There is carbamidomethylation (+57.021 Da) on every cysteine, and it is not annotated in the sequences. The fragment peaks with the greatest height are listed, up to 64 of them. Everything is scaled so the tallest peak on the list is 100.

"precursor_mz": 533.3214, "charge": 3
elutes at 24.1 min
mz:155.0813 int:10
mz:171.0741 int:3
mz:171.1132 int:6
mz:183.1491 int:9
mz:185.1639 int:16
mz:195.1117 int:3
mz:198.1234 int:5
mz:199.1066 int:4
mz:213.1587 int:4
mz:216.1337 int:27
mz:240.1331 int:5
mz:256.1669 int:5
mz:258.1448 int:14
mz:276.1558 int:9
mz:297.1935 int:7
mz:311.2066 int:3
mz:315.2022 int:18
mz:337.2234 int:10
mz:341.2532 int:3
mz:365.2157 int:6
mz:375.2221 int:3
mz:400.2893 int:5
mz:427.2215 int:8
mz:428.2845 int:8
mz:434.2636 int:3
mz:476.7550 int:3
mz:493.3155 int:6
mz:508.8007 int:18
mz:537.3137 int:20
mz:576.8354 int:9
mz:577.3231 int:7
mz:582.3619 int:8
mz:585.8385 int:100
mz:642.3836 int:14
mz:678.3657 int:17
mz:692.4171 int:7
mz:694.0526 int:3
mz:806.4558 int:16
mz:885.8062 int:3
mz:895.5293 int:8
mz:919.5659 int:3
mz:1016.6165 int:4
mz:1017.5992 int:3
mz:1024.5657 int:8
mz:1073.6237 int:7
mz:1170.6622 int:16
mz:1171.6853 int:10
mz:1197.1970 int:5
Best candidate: SKVIPGPIKTTTVEK - 99%
Modified residues: none
Formula: C72H128N18O22
Monoisotopic mass: 1596.9451 Da
Error: -1.7 ppm
Intensity explained: 78%
Precursor neutral mass: 1596.942 Da
Peaks accounted for:
155.0813,int. PG
185.1639,int. VI-CO
198.1234,b2-H2O
199.1066,b2-NH3
213.1587,int. VI
216.1337,b2
258.1448,y2-H2O
276.1558,y2
297.1935,b3-H2O
315.2022,b3
341.2532,int. KVI
365.2157,int. IPGP
375.2221,y3
400.2893,a4
428.2845,b4
493.3155,int. PGPIK
508.8007,y9^2
537.3137,y10^2
576.8354,y11-H2O^2
577.3231,y5
582.3619,b6
585.8385,y11^2
642.3836,y12^2
678.3657,y6
806.4558,y7
1016.6165,y9
1073.6237,y10
1170.6622,y11

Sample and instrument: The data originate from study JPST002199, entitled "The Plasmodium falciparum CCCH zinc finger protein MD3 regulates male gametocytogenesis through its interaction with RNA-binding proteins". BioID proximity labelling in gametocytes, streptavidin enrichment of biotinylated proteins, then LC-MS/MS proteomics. Recorded for this sample: organism: Plasmodium falciparum. Digest: trypsin. Precursors were fragmented using HCD.